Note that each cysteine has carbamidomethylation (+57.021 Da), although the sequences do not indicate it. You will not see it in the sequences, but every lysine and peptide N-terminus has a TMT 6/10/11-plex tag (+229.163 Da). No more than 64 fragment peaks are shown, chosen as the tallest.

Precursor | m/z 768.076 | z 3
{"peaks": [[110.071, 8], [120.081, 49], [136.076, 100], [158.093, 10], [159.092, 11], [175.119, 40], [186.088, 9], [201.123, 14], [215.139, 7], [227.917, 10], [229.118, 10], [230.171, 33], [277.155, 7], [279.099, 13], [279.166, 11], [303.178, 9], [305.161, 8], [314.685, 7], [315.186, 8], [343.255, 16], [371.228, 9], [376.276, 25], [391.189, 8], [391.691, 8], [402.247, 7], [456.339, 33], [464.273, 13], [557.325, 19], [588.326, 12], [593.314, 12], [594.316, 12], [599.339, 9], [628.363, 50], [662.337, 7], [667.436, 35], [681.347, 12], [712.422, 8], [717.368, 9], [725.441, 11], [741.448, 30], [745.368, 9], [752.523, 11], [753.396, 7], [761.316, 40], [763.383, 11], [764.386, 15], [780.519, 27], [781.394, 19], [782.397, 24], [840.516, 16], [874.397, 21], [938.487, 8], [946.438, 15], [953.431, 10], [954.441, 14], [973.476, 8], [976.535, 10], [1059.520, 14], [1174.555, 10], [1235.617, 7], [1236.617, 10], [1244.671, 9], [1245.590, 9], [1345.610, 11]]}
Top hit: IIPGGIYNADLNDEWVQR, 0.99
Modifications: only the fixed ones | Matched intensity: 38% | Cleavages seen: 13 of 17 | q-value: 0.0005 | Stretches of unproven order: P3-G5, Y7-N8, N12-D13
Ion assignments: 136.076: immonium Y, 158.093: y(1)-NH3, 159.092: immonium W, 175.119: y(1), 230.171: tag ion, 303.178: y(2), 343.255: b(1), 402.247: y(3), 456.339: b(2), 588.326: y(4), 667.436: b(5), 717.368: y(5), 752.523: a(6), 780.519: b(6), 946.438: y(7), 1059.520: y(8), 1174.555: y(9), 1245.590: y(10)

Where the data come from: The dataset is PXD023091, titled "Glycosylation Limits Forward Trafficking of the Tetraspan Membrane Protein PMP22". This sample is of Homo sapiens origin. Protease used: trypsin. Fragmentation: HCD.